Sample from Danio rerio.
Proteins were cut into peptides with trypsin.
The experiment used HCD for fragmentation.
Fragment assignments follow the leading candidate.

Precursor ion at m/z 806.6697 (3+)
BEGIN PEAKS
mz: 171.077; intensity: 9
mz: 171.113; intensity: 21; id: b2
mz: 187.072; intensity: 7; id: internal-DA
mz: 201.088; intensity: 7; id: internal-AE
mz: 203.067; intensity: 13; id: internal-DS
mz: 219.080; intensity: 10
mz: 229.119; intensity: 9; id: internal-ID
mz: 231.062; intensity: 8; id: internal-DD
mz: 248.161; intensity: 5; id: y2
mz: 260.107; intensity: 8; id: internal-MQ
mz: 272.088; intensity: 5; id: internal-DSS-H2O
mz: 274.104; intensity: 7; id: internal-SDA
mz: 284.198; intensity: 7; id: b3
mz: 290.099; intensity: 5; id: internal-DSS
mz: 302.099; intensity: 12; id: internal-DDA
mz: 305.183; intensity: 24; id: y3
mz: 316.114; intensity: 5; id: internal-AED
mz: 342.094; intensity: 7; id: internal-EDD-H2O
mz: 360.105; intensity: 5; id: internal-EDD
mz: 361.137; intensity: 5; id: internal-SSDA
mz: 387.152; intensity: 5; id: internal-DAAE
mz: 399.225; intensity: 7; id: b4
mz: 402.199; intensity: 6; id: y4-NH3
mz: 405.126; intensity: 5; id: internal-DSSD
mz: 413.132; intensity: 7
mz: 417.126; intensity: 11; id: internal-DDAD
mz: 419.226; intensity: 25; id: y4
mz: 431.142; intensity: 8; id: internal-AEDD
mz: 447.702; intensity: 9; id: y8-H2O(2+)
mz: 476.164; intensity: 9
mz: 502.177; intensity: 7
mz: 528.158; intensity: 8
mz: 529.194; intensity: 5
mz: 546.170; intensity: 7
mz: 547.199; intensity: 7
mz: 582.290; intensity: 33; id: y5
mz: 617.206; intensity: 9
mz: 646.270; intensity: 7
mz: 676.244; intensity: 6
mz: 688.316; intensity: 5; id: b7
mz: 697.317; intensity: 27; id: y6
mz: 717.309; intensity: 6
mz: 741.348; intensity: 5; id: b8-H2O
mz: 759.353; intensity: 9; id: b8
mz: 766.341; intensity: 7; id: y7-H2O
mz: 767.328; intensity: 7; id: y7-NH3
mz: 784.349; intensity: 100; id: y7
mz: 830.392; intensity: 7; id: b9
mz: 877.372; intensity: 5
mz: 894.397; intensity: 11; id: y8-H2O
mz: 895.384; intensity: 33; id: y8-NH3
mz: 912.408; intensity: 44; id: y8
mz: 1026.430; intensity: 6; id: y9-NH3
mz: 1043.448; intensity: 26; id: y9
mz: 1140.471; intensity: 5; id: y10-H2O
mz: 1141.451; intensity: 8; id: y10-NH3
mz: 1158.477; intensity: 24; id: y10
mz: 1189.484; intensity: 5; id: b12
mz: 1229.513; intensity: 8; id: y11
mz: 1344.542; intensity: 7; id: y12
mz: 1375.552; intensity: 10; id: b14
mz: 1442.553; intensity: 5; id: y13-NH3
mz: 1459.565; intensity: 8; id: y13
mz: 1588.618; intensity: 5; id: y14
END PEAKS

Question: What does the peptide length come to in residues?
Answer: Number of residues: 23.

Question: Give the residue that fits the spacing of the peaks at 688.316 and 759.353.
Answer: With a residue mass of 71.037, alanine (A) matches the gap of 71.037.

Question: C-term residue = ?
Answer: The residue is lysine (K).

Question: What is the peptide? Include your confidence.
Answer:
  GIIDSSDAAEDDADMQSDYNGTK (confidence 0.99)

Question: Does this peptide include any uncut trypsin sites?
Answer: It has none.

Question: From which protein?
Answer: Myosin-11a isoform X1 (myh11a, A0A8M9QFE6), residues 1958 to 1980.

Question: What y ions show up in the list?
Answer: y2, y3, y4, y5, y6, y7, y8, y9, y10, y11, y12, y13 and y14.

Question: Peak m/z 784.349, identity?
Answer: The peak at m/z 784.349 is assigned to y7, which represents the last 7 residues (SDYNGTK), charge 1+.